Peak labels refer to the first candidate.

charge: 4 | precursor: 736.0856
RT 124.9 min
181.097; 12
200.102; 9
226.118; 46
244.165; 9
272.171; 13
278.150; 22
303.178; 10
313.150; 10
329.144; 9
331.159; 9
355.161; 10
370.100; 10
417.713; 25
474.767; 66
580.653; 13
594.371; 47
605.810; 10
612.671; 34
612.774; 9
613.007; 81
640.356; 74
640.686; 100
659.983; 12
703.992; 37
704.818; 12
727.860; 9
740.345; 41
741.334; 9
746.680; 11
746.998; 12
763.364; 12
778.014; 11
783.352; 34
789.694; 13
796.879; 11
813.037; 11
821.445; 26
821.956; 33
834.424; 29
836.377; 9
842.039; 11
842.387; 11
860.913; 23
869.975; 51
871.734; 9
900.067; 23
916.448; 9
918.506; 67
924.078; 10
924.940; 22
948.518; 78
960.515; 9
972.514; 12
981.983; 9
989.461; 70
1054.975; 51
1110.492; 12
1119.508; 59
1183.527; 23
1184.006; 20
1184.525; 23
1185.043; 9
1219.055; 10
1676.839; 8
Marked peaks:
303.178 → y(2) +QR
834.424 → y(7)
417.713 → y(7)(2+)
704.818 → y(11)(2+)
740.345 → y(12)(2+) +A
796.879 → y(13)(2+) +L
860.913 → y(14)(2+) +Q
924.940 → y(15)(2+) +Q
989.461 → y(16)(2+) +E
659.983 → y(16)(3+)
1054.975 → y(17)(2+) +M
1119.508 → y(18)(2+) +E
746.680 → y(18)(3+)
1183.527 → y(19)(2+) +Q
1219.055 → y(20)(2+) +A
813.037 → y(20)(3+)
842.039 → y(21)(3+) +S
900.067 → y(23)(3+) +SS
331.159 → b(4)
1110.492 → y(18)-H2O(2+)
226.118 → b(3)-H2O
313.150 → b(4)-H2O
329.144 → AQE internal
Likeliest peptide: ATASSSAQEMEQQLAEREC[Carbamidomethyl]PPHAEQR
Certainty: 99%
Mods: carbamidomethylation on C19
Elemental formula: C117H189N39O46S2
Calculated monoisotopic mass: 2940.3090 Da
Intensity explained: 34%
Bonds covered: 15 of 25
Protein: COP9 signalosome complex subunit 7b (COPS7B, Q9H9Q2)
Observed mass: 2940.313 Da
Order not fixed by the main ion series: A1-A3, E16-C19, P20-E24, Q25-R26

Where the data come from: Sample from Homo sapiens. Experimental condition: material: cell lysate tryptic digest; method: 1D RP UHPLC-MS/MS, 480 min gradient. Protein digestion was performed with trypsin. Method used for fragmentation: HCD.